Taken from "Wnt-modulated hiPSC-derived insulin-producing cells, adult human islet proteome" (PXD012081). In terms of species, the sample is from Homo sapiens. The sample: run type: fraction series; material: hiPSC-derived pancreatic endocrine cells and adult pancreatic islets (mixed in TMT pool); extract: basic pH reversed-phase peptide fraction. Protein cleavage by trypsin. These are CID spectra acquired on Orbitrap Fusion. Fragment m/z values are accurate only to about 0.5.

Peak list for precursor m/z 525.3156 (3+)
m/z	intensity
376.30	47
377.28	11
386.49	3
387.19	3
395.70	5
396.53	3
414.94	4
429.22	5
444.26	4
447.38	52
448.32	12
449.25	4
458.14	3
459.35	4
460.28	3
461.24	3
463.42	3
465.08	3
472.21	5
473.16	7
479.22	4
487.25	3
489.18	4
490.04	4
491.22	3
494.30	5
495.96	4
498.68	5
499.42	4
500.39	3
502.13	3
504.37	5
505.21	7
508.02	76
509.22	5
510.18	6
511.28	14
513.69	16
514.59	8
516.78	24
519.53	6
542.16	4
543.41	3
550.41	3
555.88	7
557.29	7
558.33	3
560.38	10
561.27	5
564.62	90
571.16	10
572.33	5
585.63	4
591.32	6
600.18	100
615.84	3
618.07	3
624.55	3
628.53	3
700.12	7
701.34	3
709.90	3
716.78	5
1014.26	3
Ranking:
- [TMT6plex]-NNLSLGDALAK[TMT6plex], probability 99%
PTMs: a TMT 6/10/11-plex tag on the N-terminus and a TMT 6/10/11-plex tag on K11; Elemental formula: C63[13C]8H122N16[15N]2O21; Calculated monoisotopic mass: 1572.9241 Da; Error: +0.6 ppm; Explained intensity: 61%; Bonds covered: 4 of 10; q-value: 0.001; Protein: Patatin-like phospholipase domain-containing protein 2 (PNPLA2, Q96AD5); Protein positions: 425-435; Protein's organism: Homo sapiens
Annotation:
- y1 +K[TMT6plex], 376.30
- y2 +A, 447.38
- y3 +L, 560.38
- b3 +[TMT6plex]-NNL, 571.16
- b8^2, 508.02
- b9^2 +L, 564.62
- b10^2 +A, 600.18
- y1 13C, 377.28
- y2 13C, 448.32
- b3 13C, 572.33